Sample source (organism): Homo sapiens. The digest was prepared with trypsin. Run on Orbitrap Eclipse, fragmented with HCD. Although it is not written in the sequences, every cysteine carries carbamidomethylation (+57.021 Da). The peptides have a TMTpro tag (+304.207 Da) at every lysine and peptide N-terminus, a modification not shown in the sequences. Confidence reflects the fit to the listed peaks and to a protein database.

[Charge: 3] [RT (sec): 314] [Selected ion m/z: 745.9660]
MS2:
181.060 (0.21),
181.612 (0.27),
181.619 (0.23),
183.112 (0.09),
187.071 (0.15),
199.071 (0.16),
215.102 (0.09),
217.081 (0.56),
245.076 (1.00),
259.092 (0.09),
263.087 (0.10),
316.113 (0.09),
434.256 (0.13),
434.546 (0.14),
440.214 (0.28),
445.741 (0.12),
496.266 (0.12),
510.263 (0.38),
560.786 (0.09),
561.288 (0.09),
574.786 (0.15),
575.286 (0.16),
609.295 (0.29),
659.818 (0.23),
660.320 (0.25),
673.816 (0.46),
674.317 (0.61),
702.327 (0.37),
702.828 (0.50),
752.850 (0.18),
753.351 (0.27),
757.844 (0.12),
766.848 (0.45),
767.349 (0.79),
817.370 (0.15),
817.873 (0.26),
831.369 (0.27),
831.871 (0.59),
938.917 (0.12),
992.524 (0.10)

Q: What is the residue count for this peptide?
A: A total of 19 residues.

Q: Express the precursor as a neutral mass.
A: With 1.00728 as the proton mass, (m/z − 1.00728) × 3 = 2234.876 Da.

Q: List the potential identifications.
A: RGGGSGGGEES[Phospho]EGEEVDED (99%)

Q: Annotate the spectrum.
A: y2-H2O 245.076; b14-H3PO4++ 13C 767.349; b12-H3PO4++ 13C 674.317; b13-H3PO4++ 13C 702.828; b12-H3PO4++ 673.816; b14-H3PO4++ 766.848; b9++ 510.263; b13-H3PO4++ 702.327; b11-H3PO4++ 609.295; b15-H3PO4++ 831.369; b10++ 13C 575.286; b10++ 574.786; b8++ 445.741; y2 263.087; internal-GEE 316.113

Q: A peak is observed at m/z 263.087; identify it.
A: The m/z 263.087 peak is y2, meaning the last 2 residues (ED), charge 1+.

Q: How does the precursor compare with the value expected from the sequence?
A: Compared with the calculated m/z (745.9664), the error amounts to -0.5 ppm.

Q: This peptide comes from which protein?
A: Transcriptional regulator protein Pur-beta (PURB, Q96QR8), residues 294 to 312.

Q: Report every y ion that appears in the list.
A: y2.